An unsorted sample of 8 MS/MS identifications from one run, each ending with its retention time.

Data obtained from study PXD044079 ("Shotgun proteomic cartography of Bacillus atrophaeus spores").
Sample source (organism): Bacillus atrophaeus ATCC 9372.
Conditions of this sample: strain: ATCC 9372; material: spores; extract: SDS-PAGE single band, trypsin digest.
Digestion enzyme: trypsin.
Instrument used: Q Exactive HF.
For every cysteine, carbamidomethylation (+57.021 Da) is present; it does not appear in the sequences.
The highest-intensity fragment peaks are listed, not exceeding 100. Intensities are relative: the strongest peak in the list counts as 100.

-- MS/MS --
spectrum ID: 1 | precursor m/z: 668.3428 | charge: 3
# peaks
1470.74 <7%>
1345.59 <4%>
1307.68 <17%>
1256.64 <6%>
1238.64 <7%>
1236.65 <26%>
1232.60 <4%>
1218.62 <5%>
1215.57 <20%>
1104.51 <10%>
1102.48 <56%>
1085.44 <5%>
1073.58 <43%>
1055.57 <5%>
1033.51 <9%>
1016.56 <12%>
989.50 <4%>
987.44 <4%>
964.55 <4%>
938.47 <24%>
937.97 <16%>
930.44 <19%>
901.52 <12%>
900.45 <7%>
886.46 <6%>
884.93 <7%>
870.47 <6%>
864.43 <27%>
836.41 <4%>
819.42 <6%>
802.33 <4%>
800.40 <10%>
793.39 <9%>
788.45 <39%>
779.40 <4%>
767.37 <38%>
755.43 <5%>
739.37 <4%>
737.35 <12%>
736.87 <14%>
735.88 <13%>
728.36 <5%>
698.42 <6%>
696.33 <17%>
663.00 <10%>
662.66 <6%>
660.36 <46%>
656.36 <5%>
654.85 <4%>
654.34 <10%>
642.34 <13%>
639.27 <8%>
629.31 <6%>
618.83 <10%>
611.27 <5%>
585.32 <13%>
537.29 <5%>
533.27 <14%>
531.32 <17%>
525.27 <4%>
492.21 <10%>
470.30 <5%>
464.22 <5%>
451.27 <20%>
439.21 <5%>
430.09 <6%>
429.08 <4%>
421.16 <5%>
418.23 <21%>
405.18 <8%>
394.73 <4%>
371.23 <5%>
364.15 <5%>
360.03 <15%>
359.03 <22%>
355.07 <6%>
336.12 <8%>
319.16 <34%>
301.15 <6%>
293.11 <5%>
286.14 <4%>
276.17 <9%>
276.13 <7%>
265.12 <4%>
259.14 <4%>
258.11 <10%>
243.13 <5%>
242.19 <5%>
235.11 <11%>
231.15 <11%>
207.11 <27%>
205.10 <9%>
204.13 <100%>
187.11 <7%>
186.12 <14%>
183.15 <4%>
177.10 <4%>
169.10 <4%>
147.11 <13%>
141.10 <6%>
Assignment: KFGAEYAYGDIKEIVDGK
Posterior probability: 0.99
Assignments: 147.11: y1+, 177.10: int FG-CO, 186.12: y2-H2O+, 187.11: y2-NH3+, 204.13: y2+, 205.10: int FG, 207.11: int YA-CO, 235.11: int YA, 242.19: int IK, 243.13: int EI, 258.11: int GAE, 259.14: b2-NH3+, 265.12: int EY-CO, 276.13: int FGA, 276.17: b2+, 293.11: int EY, 301.15: y3-H2O+, 319.16: y3+, 336.12: int YGD, 364.15: int AEY, 371.23: int IKE, 394.73: y7++, 405.18: int FGAE, 418.23: y4+, 451.27: y8++, 470.30: int KEIV, 531.32: y5+, 533.27: b5+, 537.29: y10++, 618.83: y11++, 642.34: y6-H2O+, 654.34: y12++, 660.36: y6+, 662.66: precursor-NH3+++, 663.00: precursor-NH3+++ M+1, 696.33: b6+, 735.88: y13++, 767.37: b7+, 788.45: y7+, 793.39: b14++, 800.40: y14++, 864.43: y16++, 900.45: b16++, 901.52: y8+, 930.44: b8+, 937.97: y17++, 938.47: y17++ M+1, 987.44: b9+, 1016.56: y9+, 1055.57: y10-H2O+, 1073.58: y10+, 1085.44: b10-NH3+, 1102.48: b10+, 1215.57: b11+, 1218.62: y11-H2O+, 1236.65: y11+, 1307.68: y12+, 1470.74: y13+
Elution time: 91.6 minutes

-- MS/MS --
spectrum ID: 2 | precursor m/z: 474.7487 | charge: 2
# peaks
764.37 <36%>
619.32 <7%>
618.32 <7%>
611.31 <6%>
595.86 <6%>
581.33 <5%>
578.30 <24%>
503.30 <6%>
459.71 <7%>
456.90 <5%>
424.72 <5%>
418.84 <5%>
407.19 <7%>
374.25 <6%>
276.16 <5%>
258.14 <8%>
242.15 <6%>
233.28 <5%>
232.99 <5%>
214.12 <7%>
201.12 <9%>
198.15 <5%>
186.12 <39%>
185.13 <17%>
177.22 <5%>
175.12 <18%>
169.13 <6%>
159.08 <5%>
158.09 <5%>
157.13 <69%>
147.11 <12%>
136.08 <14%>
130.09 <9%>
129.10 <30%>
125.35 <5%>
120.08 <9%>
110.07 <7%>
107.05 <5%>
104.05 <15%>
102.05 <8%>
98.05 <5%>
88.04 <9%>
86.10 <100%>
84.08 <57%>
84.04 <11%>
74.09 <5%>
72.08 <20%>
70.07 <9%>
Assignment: ALGEFQQR
Posterior probability: 0.95
Assignments: 84.04: Imm-E-H2O, 86.10: Imm-L/I, 102.05: Imm-E, 120.08: Imm-F, 157.13: a2+, 158.09: y1-NH3+, 175.12: y1+, 185.13: b2+, 242.15: b3+, 578.30: y4+, 764.37: y6+
Elution time: 43.1 minutes

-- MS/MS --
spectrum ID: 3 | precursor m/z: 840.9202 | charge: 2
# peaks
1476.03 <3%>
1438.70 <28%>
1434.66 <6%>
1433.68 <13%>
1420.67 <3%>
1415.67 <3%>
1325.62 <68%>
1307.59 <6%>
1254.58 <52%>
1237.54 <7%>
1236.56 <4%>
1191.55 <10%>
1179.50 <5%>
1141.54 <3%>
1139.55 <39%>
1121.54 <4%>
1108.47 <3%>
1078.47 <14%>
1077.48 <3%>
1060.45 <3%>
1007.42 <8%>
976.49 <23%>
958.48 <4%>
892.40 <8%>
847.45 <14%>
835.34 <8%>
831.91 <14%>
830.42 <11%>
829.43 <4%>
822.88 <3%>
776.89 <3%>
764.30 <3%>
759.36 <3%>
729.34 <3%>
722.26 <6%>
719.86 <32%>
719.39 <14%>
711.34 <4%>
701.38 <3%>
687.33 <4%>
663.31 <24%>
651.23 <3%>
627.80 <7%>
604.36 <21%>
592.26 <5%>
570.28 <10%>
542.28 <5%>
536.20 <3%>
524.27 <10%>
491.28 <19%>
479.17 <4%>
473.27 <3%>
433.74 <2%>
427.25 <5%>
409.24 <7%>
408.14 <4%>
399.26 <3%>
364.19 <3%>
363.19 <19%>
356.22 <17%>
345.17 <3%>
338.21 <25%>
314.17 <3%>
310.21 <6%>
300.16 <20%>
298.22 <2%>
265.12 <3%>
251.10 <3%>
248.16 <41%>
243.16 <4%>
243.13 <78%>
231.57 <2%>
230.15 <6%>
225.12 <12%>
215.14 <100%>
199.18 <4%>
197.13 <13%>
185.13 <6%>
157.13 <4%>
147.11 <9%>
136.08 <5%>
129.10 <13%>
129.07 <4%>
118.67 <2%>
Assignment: EIIADYEQDLKDTK
Posterior probability: 0.99
Assignments: 129.10: y1-H2O+, 136.08: Imm-Y, 147.11: y1+, 157.13: int IA-CO, 185.13: int IA, 215.14: a2+, 225.12: b2-H2O+, 230.15: y2-H2O+, 243.13: b2+, 248.16: y2+, 300.16: int IAD, 338.21: b3-H2O+, 345.17: y3-H2O+, 356.22: b3+, 363.19: y3+, 399.26: a4+, 408.14: int DYE, 409.24: b4-H2O+, 427.25: b4+, 473.27: y4-H2O+, 479.17: int ADYE, 491.28: y4+, 524.27: b5-H2O+, 536.20: int DYEQ, 542.28: b5+, 570.28: y9++, 604.36: y5+, 627.80: y10++, 663.31: y11++, 687.33: b6-H2O+, 701.38: y6-H2O+, 711.34: y12-NH3++, 719.39: y6+, 719.86: y12++, 829.43: y7-H2O+, 830.42: y7-NH3+, 831.91: precursor-H2O++, 847.45: y7+, 958.48: y8-H2O+, 976.49: y8+, 1060.45: b9-NH3+, 1077.48: b9+, 1121.54: y9-H2O+, 1139.55: y9+, 1236.56: y10-H2O+, 1237.54: y10-NH3+, 1254.58: y10+, 1307.59: y11-H2O+, 1325.62: y11+, 1415.67: b12-H2O+, 1420.67: y12-H2O+, 1433.68: b12+, 1438.70: y12+
Elution time: 76.9 minutes

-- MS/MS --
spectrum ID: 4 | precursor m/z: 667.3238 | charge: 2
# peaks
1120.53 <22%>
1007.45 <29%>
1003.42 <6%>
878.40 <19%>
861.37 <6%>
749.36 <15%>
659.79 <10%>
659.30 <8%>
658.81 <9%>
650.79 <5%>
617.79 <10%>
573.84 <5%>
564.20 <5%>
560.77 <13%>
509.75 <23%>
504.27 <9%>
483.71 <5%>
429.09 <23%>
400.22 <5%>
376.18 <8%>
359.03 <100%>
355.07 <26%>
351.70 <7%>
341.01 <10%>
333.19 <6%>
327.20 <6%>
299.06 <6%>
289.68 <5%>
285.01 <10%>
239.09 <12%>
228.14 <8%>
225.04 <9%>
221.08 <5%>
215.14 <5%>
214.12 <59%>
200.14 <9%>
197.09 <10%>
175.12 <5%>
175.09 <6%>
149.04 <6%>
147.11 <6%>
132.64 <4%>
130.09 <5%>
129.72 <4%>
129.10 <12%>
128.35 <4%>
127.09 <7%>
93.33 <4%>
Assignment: VNLEENMKNDK
Posterior probability: 0.99
Assignments: 129.10: y1-H2O+, 130.09: y1-NH3+, 147.11: y1+, 197.09: b2-NH3+, 214.12: b2+, 327.20: b3+, 376.18: y3+, 504.27: y4+, 560.77: y9++, 617.79: y10++, 658.81: precursor-NH3++, 749.36: y6+, 861.37: y7-NH3+, 878.40: y7+, 1007.45: y8+, 1120.53: y9+
Elution time: 32.6 minutes

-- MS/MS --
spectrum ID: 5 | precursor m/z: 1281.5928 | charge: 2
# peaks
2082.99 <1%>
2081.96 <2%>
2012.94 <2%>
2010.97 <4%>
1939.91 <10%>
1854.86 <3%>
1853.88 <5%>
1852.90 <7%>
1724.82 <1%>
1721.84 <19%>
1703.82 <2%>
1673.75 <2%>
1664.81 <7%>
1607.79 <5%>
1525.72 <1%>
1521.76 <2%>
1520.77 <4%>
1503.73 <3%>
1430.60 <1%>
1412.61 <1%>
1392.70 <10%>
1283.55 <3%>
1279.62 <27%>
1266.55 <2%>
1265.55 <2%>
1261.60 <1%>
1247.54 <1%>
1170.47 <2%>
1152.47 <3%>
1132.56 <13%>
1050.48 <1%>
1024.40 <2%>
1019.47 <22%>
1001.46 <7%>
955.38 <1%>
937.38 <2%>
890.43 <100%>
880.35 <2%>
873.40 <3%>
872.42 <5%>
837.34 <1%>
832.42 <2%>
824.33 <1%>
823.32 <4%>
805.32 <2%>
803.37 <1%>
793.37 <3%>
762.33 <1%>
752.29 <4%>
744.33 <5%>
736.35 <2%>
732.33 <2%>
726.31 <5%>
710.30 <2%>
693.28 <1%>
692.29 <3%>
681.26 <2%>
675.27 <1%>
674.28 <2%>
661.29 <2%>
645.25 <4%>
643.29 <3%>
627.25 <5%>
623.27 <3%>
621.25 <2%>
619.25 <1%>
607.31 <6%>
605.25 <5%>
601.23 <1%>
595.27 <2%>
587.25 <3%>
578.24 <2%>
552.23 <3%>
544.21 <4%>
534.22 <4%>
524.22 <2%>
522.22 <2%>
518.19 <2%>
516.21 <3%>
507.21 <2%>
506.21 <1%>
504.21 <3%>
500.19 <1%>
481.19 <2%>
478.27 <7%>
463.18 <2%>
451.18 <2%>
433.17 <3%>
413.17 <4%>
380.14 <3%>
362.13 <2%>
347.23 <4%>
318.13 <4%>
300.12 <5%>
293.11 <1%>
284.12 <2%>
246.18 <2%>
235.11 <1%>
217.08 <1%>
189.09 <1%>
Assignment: TSEYAASMGGSQIFLEPGEEMTVK
Posterior probability: 0.99
Assignments: 189.09: b2+, 217.08: int SE, 235.11: int YA, 246.18: y2+, 284.12: int EPG, 293.11: int EY, 300.12: b3-H2O+, 318.13: b3+, 347.23: y3+, 362.13: int EMT, 380.14: int SEY, 413.17: int EPGE, 451.18: int SEYA, 463.18: b4-H2O+, 478.27: y4+, 481.19: b4+, 534.22: b5-H2O+, 544.21: int PGEEM, 552.23: b5+, 595.27: a6+, 605.25: b6-H2O+, 607.31: y5+, 623.27: b6+, 645.25: int PGEEMT, 692.29: b7-H2O+, 710.30: b7+, 736.35: y6+, 793.37: y7+, 823.32: b8-H2O+, 872.42: y8-H2O+, 873.40: y8-NH3+, 880.35: b9-H2O+, 890.43: y8+, 937.38: b10-H2O+, 955.38: b10+, 1001.46: y9-H2O+, 1019.47: y9+, 1024.40: b11-H2O+, 1132.56: y10+, 1152.47: b12-H2O+, 1170.47: b12+, 1261.60: y11-H2O+, 1265.55: b13-H2O+, 1266.55: b13-H2O+ M+1, 1279.62: y11+, 1283.55: b13+, 1392.70: y12+, 1412.61: b14-H2O+, 1503.73: y13-NH3+, 1520.77: y13+, 1607.79: y14+, 1664.81: y15+, 1703.82: y16-H2O+, 1721.84: y16+, 1939.91: y18+
Elution time: 108.6 minutes

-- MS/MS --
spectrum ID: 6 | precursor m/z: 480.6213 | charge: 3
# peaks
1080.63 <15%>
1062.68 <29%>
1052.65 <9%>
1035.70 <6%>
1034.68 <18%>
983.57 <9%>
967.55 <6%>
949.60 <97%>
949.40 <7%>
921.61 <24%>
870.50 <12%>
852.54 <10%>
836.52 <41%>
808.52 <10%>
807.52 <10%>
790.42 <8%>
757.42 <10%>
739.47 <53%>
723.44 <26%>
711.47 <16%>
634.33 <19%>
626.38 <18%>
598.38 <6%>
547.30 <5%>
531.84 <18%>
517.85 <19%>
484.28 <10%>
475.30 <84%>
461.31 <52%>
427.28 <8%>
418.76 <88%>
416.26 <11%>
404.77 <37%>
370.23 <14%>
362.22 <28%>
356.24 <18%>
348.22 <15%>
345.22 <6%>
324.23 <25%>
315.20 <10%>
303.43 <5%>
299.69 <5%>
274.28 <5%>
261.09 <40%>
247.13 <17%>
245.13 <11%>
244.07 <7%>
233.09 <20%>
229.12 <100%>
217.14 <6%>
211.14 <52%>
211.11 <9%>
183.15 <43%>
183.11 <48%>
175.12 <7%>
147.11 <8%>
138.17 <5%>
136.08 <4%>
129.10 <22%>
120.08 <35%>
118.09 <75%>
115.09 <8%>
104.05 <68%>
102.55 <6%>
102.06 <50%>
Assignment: RKPMIIPIIMEV
Posterior probability: 0.99
Assignments: 102.06: Imm-E, 104.05: Imm-M, 118.09: y1+, 183.15: int IP-CO, 211.14: int IP, 217.14: int MI-CO, 229.12: y2-H2O+, 233.09: int ME-CO, 245.13: int MI, 247.13: y2+, 261.09: int ME, 324.23: int IIP, 370.23: b6++, 418.76: b7++, 475.30: b8++, 531.84: b9++, 598.38: a5+, 626.38: b5+, 711.47: a6+, 739.47: b6+, 808.52: a7+, 836.52: b7+, 921.61: a8+, 949.60: b8+, 1034.68: a9+, 1062.68: b9+
Probably mixed in: LGANAILGVSMAVAR/3 at m/z 481.61, with 175.12: y1+, 345.22: y3+, 416.26: y4+, 634.33: y6+, 790.42: y8+
Elution time: 107.9 minutes

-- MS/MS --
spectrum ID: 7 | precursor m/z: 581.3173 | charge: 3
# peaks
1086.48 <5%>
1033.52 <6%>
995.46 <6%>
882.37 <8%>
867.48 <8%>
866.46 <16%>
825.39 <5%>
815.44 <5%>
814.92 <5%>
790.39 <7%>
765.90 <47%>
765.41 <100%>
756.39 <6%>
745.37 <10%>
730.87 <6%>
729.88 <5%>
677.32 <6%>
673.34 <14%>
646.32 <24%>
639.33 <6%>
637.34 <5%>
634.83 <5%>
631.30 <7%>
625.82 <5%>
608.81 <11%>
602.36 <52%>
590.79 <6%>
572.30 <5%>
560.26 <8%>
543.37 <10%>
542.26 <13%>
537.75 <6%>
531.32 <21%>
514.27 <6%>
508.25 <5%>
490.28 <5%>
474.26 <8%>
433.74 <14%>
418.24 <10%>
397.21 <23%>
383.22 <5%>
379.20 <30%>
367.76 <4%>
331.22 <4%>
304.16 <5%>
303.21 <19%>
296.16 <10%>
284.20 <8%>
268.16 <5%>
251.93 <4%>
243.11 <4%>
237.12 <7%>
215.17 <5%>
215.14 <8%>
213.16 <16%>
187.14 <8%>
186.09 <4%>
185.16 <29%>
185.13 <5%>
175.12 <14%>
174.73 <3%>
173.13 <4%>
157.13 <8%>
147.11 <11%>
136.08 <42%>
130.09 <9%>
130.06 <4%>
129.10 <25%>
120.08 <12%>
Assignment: LVALESEQDVDVIRR
Posterior probability: 0.99
Assignments: 175.12: y1+, 185.16: a2+, 213.16: b2+, 284.20: b3+, 331.22: y2+, 543.37: y4+, 608.81: y10++, 673.34: y11++, 729.88: y12++, 756.39: y13-H2O++, 814.92: y14++
Elution time: 76.3 minutes

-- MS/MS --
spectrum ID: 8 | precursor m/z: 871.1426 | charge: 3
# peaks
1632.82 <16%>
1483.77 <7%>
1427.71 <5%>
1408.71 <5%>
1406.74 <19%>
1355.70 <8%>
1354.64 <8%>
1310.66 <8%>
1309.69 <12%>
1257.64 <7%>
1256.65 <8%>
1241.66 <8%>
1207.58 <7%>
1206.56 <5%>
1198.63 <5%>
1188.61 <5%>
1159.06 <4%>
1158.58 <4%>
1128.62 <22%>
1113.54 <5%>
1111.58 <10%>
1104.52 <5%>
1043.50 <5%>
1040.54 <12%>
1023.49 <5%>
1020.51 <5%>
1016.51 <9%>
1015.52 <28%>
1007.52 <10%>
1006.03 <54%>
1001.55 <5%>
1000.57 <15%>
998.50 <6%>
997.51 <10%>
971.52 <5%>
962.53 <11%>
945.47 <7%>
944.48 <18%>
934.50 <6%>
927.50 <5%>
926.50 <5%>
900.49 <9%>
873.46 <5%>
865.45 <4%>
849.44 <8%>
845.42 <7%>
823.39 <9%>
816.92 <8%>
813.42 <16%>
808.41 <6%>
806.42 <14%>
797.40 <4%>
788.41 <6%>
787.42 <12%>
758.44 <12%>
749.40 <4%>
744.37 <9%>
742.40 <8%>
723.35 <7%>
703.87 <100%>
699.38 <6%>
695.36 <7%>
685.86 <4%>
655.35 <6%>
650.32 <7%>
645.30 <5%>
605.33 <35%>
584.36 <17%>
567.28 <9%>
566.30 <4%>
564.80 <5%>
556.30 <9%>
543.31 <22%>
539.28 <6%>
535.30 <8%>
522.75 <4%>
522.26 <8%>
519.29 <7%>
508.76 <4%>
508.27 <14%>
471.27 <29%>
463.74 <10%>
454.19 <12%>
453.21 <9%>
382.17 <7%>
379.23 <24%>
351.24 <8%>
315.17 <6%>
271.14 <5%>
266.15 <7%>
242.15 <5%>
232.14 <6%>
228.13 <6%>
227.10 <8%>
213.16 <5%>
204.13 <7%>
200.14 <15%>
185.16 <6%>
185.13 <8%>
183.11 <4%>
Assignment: KGMEQAVTVAIQNLQEISKPIEGK
Posterior probability: 0.99
Assignments: 204.13: y2+, 315.17: y3-H2O+, 463.74: b9-H2O++, 508.27: b10++, 543.31: y5+, 556.30: b11-NH3++, 564.80: b11++, 645.30: b6+, 685.86: b13++, 742.40: b14++, 744.37: b7+, 758.44: y7+, 806.42: b15++, 845.42: b8+, 927.50: b17++, 944.48: b9+, 997.51: b10-H2O+, 998.50: b10-NH3+, 1000.57: y9+, 1015.52: b10+, 1111.58: b11-NH3+, 1128.62: b11+, 1256.65: b12+, 1483.77: b14+
Elution time: 110.6 minutes